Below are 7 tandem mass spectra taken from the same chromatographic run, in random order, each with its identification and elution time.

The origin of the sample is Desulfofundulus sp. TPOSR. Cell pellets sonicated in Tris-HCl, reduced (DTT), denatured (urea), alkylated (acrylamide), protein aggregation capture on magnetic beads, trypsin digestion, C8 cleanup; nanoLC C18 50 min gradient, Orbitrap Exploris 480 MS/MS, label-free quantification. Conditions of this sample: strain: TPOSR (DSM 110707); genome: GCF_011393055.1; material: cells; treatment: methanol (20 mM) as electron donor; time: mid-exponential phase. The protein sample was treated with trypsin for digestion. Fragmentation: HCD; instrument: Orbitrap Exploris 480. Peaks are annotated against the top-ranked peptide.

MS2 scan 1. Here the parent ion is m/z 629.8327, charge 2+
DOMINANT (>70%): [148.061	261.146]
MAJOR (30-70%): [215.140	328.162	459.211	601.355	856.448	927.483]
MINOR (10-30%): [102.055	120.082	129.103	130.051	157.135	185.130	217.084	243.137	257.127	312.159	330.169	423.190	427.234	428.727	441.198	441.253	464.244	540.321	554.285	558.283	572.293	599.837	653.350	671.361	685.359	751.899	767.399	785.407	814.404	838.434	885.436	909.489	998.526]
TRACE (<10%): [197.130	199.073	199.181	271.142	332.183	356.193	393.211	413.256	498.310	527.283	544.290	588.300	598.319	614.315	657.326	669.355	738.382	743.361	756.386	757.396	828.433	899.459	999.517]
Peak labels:
mz,ion
148.061,y1 +E
261.146,y2 +L
332.183,y3 +A
588.300,y7
243.137,b2 +EI
330.169,b3 +S
459.211,b4 +E
572.293,b5 +I
671.361,b6 +V
785.407,b8 +GG
856.448,b9 +A
927.483,b10 +A
998.526,b11 +A
130.051,y1-H2O
669.355,y8-H2O
312.159,b3-H2O
441.198,b4-H2O
554.285,b5-H2O
653.350,b6-H2O
767.399,b8-H2O
838.434,b9-H2O
102.055,a1
215.140,a2
157.135,internal AL-CO
185.130,internal AL
199.073,internal SE-H2O
217.084,internal SE
257.127,internal GGAA
271.142,internal GAAA
Match: EISEIVGGAAALE
Estimated confidence: confident, 99%
tR = 33.4 min

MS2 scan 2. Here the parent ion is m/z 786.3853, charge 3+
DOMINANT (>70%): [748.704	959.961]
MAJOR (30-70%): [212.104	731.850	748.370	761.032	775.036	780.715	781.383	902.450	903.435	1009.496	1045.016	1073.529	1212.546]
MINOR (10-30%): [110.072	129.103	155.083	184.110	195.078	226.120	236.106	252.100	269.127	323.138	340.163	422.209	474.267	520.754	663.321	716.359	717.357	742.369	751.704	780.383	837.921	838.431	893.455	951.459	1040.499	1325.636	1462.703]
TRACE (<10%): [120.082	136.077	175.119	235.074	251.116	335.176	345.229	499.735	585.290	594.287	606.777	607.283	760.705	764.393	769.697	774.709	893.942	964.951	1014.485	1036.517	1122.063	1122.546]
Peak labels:
mz,ion
175.119,y1 +R
345.229,y3 +GL
474.267,y4 +E
717.357,y6 +NE
903.435,y7 +W
1040.499,y8 +H
520.754,y8²⁺
1212.546,y10 +GD
606.777,y10²⁺
1325.636,y11 +L
663.321,y11²⁺
1462.703,y12 +H
731.850,y12²⁺
781.383,y13²⁺ +V
837.921,y14²⁺ +I
902.450,y15²⁺ +E
959.961,y16²⁺ +D
1009.496,y17²⁺ +V
1045.016,y18²⁺ +A
1073.529,y19²⁺ +G
1122.063,y20²⁺ +P
748.370,y20³⁺
212.104,b2 +NP
269.127,b3 +G
340.163,b4 +A
893.942,y15-NH3²⁺
951.459,y16-NH3²⁺
195.078,b2-NH3
251.116,b3-H2O
252.100,b3-NH3
323.138,b4-NH3
422.209,b5-NH3
184.110,a2
780.383,p-H2O³⁺
780.715,p-NH3³⁺
155.083,internal PG
226.120,internal PGA
110.072,immonium H
607.283,y10²⁺ iso1
748.704,y20³⁺ iso1
Match: NPGAVDEIVHLGDHWNEEGLR
Estimated confidence: confident, 99%
tR = 33.2 min

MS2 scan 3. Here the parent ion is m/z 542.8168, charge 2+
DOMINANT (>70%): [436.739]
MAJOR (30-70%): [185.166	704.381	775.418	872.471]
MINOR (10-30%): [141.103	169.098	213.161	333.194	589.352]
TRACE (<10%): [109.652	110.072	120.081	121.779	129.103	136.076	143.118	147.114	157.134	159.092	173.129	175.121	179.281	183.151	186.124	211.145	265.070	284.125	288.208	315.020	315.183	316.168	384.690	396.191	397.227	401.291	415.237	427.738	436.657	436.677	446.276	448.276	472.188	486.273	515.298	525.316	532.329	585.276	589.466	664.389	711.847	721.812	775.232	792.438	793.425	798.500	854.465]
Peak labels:
mz,ion
175.121,y1 +R
288.208,y2 +I
401.291,y3 +I
532.329,y4 +M
589.352,y5 +G
704.381,y6 +D
775.418,y7 +A
872.471,y8 +P
436.739,y8²⁺
486.273,y9²⁺ +V
213.161,b2 +LV
515.298,y4-NH3
854.465,y8-H2O
427.738,y8-H2O²⁺
185.166,a2
141.103,internal PA-CO
169.098,internal PA
284.125,internal PAD
415.237,internal GMII
472.188,internal PADGM
585.276,internal PADGMI
Match: LVPADGMIIR
Estimated confidence: confident, 99%
tR = 26.6 min

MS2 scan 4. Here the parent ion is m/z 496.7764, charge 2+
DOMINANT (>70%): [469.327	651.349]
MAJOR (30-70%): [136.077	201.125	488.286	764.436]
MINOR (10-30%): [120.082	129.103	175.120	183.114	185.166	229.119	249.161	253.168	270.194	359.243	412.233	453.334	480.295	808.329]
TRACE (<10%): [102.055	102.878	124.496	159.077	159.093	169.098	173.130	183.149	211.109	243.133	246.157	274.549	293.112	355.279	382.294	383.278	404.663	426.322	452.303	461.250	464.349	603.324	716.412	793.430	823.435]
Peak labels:
mz,ion
175.120,y1 +R
246.157,y2 +A
359.243,y3 +L
488.286,y4 +E
651.349,y5 +Y
764.436,y6 +I
229.119,b2 +EV
211.109,b2-H2O
102.055,a1
201.125,a2
243.133,internal EL
136.077,immonium Y
Match: EVIYELAR
Estimated confidence: confident, 99%
tR = 24.5 min

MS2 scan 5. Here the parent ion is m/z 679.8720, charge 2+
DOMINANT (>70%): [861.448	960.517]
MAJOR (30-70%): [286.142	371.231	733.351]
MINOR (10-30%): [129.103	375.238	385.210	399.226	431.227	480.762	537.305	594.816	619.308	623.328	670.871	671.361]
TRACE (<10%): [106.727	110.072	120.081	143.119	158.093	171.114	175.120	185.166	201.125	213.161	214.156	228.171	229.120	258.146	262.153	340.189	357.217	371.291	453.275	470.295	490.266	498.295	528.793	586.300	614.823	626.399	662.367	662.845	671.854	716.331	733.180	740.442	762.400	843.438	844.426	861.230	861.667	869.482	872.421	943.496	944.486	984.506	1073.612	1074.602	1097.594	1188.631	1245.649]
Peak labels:
mz,ion
175.120,y1 +R
262.153,y2 +S
375.238,y3 +L
490.266,y4 +D
619.308,y5 +E
733.351,y6 +N
861.448,y7 +K
431.227,y7²⁺
960.517,y8 +V
480.762,y8²⁺
1073.612,y9 +I
537.305,y9²⁺
1188.631,y10 +D
594.816,y10²⁺
1245.649,y11 +G
623.328,y11²⁺
171.114,b2 +LG
286.142,b3 +D
399.226,b4 +I
498.295,b5 +V
740.442,b7 +KN
869.482,b8 +E
984.506,b9 +D
1097.594,b10 +L
158.093,y1-NH3
716.331,y6-NH3
843.438,y7-H2O
844.426,y7-NH3
943.496,y8-NH3
528.793,y9-NH3²⁺
586.300,y10-NH3²⁺
614.823,y11-NH3²⁺
143.119,a2
258.146,a3
371.231,a4
670.871,p-H2O²⁺
671.361,p-NH3²⁺
185.166,internal IV-CO
201.125,internal LS
213.161,internal IV
228.171,internal VK
229.120,internal DI
385.210,internal GDIV
Match: LGDIVKNEDLSR
Estimated confidence: confident, 99%
tR = 16.9 min

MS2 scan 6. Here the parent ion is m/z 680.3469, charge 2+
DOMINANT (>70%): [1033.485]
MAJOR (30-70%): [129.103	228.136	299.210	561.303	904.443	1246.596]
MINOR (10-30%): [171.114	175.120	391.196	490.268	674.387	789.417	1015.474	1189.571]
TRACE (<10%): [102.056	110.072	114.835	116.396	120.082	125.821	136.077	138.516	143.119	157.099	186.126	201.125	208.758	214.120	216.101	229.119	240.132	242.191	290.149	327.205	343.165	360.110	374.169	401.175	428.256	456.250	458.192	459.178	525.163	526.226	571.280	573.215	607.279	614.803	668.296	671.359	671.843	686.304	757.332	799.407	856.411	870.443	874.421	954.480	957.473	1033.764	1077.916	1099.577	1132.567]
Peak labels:
mz,ion
175.120,y1 +R
290.149,y2 +D
391.196,y3 +T
490.268,y4 +V
561.303,y5 +A
674.387,y6 +I
789.417,y7 +D
904.443,y8 +D
1033.485,y9 +E
1132.567,y10 +V
1189.571,y11 +G
1246.596,y12 +G
171.114,b2 +IG
228.136,b3 +G
327.205,b4 +V
456.250,b5 +E
571.280,b6 +D
686.304,b7 +D
374.169,y3-NH3
1015.474,y9-H2O
614.803,y12-H2O²⁺
668.296,b7-H2O
143.119,a2
299.210,a4
428.256,a5
129.103,internal GV-CO
157.099,internal GV
201.125,internal VT
214.120,internal GGV
229.119,internal VE
343.165,internal GGVE
459.178,internal VEDD
102.056,immonium E
Match: IGGVEDDIAVTDR
Estimated confidence: confident, 99%
tR = 22.9 min

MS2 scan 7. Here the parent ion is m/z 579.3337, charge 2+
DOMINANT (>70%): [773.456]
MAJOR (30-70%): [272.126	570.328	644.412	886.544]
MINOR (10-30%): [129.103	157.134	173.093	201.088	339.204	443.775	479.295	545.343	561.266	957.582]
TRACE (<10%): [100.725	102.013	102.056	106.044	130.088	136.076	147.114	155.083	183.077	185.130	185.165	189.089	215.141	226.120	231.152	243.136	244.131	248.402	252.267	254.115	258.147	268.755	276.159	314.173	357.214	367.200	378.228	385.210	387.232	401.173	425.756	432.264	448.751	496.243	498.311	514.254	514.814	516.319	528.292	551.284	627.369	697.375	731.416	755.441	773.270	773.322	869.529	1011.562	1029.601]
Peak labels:
mz,ion
147.114,y1 +K
276.159,y2 +E
432.264,y3 +R
545.343,y4 +I
644.412,y5 +V
773.456,y6 +E
387.232,y6²⁺
886.544,y7 +I
443.775,y7²⁺
957.582,y8 +A
479.295,y8²⁺
514.814,y9²⁺ +A
201.088,b2 +EA
272.126,b3 +A
385.210,b4 +I
514.254,b5 +E
1011.562,b9
129.103,y1-H2O
130.088,y1-NH3
258.147,y2-H2O
755.441,y6-H2O
378.228,y6-H2O²⁺
183.077,b2-H2O
254.115,b3-H2O
367.200,b4-H2O
496.243,b5-H2O
102.056,a1
173.093,a2
244.131,a3
357.214,a4
570.328,p-H2O²⁺
157.134,internal AI-CO
185.130,internal AI
215.141,internal IE-CO
243.136,internal IE
314.173,internal AIE
Match: EAAIEVIREK
Estimated confidence: confident, 99%
tR = 16.0 min